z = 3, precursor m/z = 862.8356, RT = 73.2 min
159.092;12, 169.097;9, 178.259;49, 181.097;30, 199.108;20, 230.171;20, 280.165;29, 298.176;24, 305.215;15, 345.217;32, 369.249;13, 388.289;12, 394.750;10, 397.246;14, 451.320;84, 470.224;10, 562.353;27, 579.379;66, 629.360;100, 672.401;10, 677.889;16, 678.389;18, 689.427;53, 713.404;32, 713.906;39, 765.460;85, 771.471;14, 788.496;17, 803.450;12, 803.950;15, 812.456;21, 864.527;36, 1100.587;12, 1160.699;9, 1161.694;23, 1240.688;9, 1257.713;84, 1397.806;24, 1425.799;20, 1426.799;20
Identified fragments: y1 +K(+304.21) 451.320, y2 +Q 579.379, y3 +W 765.460, y4 +V 864.527, y7 +PTV 1161.694, b3 +(+304.21)-RLD 689.427, b3^2+ 345.217, b4 +V 788.496, b4^2+ 394.750, b9 1257.713, b9^2+ 629.360, b10^2+ +P 677.889, b11 +A 1425.799, b11^2+ 713.404, b13^2+ +PT 812.456, y2-NH3 562.353, y10-H2O 1426.799, y10-H2O^2+ 713.906, b3-NH3 672.401, b4-NH3 771.471, b9-NH3 1240.688, b13-H2O^2+ 803.450, b13-NH3^2+ 803.950, a11 1397.806, internal PA 169.097, internal PT-H2O 181.097, internal PT 199.108, internal PIS-H2O 280.165, internal PIS 298.176, internal VPIS 397.246, internal PISGD 470.224, imm. W 159.092, tag ion 305.215, b10^2+ isotope 678.389
Ranking:
* (+304.21)-RLDVPISGDPAPTVVWQK(+304.21) - 0.99
Modifications: a TMTpro tag on the N-terminus and a TMTpro tag on K18; Error: +0.9 ppm; Backbone bonds with an ion: 10 of 17; Source protein: Myosin-binding protein C, cardiac-type (Mybpc3, O70468); Protein positions: 664-681; Neutral mass: 2585.485 Da; Residues whose order the peaks leave open: R1-D3, P5-D9, P12-T13

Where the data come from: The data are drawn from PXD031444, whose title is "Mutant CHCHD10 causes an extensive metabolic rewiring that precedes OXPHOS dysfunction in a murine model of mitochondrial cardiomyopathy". The sample analysed here came from Mus musculus. Experimental condition: material: heart. Peptides were generated by digestion with trypsin. The instrument in this experiment was Orbitrap Fusion Lumos; ions were fragmented by HCD.